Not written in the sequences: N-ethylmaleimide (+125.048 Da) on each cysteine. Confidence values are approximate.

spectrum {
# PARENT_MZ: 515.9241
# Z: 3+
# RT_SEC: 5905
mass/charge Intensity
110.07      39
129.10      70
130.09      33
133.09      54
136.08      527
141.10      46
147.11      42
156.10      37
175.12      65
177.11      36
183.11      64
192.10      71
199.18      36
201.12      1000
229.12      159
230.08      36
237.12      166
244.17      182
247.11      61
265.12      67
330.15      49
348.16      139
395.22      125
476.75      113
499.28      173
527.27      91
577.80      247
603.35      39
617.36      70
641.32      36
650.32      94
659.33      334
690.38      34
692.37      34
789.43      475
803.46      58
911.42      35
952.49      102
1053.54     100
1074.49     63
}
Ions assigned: 129.10 -> y1-18, 130.09 -> y1-17, 136.08 -> immonium Y, 147.11 -> y1, 201.12 -> a2, 229.12 -> b2, 237.12 -> internal YT-28, 244.17 -> y2, 247.11 -> internal YT-18, 265.12 -> internal YT, 395.22 -> y6^2, 476.75 -> y7^2, 527.27 -> y8^2, 577.80 -> y9^2, 650.32 -> y10-18^2, 659.33 -> y10^2, 692.37 -> y5, 789.43 -> y6, 952.49 -> y7, 1053.54 -> y8
Interpretation: DLYTTYPYREPK
Confidence: 99%
Modified residues: none | Mass error: -0.4 ppm | Cleavages seen: 8 of 11 | Protein: TEP1-F (Tep4, M9PDR0) | Precursor neutral mass: 1544.750 Da | Stretches of unproven order: D1-L2, Y8-E10

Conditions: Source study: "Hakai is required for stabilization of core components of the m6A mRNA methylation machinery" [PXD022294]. Species: Drosophila melanogaster. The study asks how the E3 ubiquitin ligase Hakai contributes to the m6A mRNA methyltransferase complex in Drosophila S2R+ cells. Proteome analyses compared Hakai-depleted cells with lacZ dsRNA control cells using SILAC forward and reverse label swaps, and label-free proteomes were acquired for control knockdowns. The digesting enzyme was trypsin. Fragment spectra were generated by HCD and measured on Q Exactive Plus.